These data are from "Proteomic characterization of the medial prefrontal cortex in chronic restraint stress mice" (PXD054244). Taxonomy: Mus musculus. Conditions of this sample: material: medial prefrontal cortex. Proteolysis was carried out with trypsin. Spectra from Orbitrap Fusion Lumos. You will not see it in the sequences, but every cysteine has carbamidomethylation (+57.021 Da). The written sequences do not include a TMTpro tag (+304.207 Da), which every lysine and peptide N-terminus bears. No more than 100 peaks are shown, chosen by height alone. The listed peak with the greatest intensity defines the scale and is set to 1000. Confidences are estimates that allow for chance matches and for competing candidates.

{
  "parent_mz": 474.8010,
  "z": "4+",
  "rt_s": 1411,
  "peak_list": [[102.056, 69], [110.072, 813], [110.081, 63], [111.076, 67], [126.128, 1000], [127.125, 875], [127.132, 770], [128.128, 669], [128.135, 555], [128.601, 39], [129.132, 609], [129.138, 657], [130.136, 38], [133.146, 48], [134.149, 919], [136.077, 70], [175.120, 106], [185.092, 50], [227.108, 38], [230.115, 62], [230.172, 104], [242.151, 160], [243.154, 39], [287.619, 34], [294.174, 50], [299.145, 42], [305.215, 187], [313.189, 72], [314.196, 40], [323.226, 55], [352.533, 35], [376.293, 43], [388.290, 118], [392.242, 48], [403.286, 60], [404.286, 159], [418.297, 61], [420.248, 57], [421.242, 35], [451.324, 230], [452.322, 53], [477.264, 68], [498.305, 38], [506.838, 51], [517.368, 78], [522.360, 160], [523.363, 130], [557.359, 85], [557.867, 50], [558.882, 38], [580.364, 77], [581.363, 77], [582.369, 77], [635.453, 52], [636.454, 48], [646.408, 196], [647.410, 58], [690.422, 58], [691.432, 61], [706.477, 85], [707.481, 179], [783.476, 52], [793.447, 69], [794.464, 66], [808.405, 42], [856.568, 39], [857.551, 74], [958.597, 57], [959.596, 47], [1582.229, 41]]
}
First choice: VLEHTKKE
Match probability: 0.99
Mods: only the fixed ones; Formula: C67[13C]21H149N15[15N]6O23; Precursor error: +4.6 ppm; Share of listed intensity explained: 72%; Source protein: NIPA-like protein 3 (Nipal3, Q8BGN5); Position in protein: 403-410; Taxon: Mus musculus; Order taken from the database: K7-E8
Fragment assignments:
580.364 → y2
506.838 → y3(2+)
557.359 → y4(2+)
690.422 → y6(2+)
498.305 → y7(3+)
404.286 → b1
517.368 → b2
646.408 → b3
783.476 → b4
392.242 → b4(2+)
376.293 → a1
102.056 → immonium E
110.072 → immonium H
305.215 → cleaved tag
126.128 → reporter
127.125 → reporter
127.132 → reporter
128.128 → reporter
128.135 → reporter
129.132 → reporter
129.138 → reporter
130.136 → reporter
133.146 → reporter
134.149 → reporter
111.076 → immonium H+i
647.410 → b3+i